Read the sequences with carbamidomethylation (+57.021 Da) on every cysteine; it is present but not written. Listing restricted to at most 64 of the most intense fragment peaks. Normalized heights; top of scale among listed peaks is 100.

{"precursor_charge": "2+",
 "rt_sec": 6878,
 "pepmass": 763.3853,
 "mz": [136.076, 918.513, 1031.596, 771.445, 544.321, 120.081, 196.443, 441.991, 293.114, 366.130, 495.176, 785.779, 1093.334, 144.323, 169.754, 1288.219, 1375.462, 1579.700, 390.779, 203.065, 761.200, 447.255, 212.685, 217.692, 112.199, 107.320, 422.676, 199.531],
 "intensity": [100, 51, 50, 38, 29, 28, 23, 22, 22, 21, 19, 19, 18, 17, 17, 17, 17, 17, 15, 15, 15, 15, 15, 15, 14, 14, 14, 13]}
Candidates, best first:
- SDYELFNIQLQR | 99%
Modifications: none
Mass error: -0.8 ppm
Backbone bonds with an ion: 6 of 11
Neutral mass: 1524.756 Da
Order not fixed by the main ion series: S1-D2, N7-I8, Q9-R12
Marked peaks: imm. F at 120.081, imm. Y at 136.076, b2 at 203.065, internal YE at 293.114, b3 at 366.130, b4 at 495.176, y4 at 544.321, y6 at 771.445, y7 at 918.513, y8 at 1031.596

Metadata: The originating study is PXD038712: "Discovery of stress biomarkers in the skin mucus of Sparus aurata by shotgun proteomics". The sample comes from Sparus aurata. The sample: material: skin mucus; treatment: hypoxia. Digestion: trypsin. Instrument for these spectra: Q Exactive.